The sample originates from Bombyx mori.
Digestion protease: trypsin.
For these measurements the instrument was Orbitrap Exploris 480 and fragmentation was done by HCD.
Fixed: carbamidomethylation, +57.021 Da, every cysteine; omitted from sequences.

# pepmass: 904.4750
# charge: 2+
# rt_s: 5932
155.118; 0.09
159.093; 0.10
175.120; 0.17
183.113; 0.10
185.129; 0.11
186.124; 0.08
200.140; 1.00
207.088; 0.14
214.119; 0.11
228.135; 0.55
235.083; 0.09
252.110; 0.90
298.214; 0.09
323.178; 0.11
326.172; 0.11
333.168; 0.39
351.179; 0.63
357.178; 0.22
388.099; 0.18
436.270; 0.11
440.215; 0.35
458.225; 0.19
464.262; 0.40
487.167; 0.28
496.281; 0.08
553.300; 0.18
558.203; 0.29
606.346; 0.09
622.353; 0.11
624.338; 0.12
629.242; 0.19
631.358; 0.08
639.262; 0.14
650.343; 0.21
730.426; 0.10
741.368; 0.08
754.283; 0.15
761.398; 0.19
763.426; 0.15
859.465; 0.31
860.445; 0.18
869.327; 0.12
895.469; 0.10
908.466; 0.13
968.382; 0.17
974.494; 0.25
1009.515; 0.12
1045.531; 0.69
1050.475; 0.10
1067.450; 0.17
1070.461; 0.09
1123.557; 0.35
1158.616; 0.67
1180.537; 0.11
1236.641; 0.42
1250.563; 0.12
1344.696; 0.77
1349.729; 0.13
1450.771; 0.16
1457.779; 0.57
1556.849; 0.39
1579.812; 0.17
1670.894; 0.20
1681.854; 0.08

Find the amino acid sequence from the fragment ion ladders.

At charge 2+, a precursor m/z of 904.4750 gives a neutral mass of 1806.935 Da.

y series | from C-terminus | start H2O + H+ (19.018):
y1 175.120: +156.102 = R
y? 631.358: +456.238 = an open gap
y? 730.426: +99.068 = V
y? 859.465: +129.039 = E
y? 974.494: +115.029 = D
y? 1045.531: +71.037 = A
y? 1158.616: +113.085 = L/I
y? 1344.696: +186.080 = W
y? 1457.779: +113.083 = L/I
y? 1556.849: +99.070 = V
y? 1670.894: +114.045 = N
Mass difference, last y ion to MH+: 137.05 = H

b series, N-terminal end first, starting from the mass of a proton (1.007):
b2 252.110: +251.103 = maybe H + N; order not shown
b3 351.179: +99.069 = V
b4 464.262: +113.083 = L/I
b5 650.343: +186.081 = W
b6 763.426: +113.083 = L/I

Partial sequence: HNVLWLADEV[456.238 Da]R. I and L are not distinguished.

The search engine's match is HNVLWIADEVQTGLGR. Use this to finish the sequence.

Gap 456.238 -> QTGLG (456.233)
Its calculated mass is 1806.938 Da, and the precursor gives 1806.935.

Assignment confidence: very strong
Explained peaks: y1 +R (175.120); y6 (631.358); y7 +V (730.426); y8 +E (859.465); y9 +D (974.494); y10 +A (1045.531); y11 +I (1158.616); y12 +W (1344.696); y13 +L (1457.779); y14 +V (1556.849); y15 +N (1670.894); b2 +HN (252.110); b3 +V (351.179); b4 +L (464.262); b5 +W (650.343); b6 +I (763.426); b2-NH3 (235.083); b3-H2O (333.168); a4 (436.270); a5 (622.353); prec-H2O++ (895.469); internal IA (185.129); internal NV-CO (186.124); internal VQ-CO (200.140); internal NV (214.119); internal VQ (228.135); internal EVQ (357.178); internal EVQT (458.225); imm. W (159.093)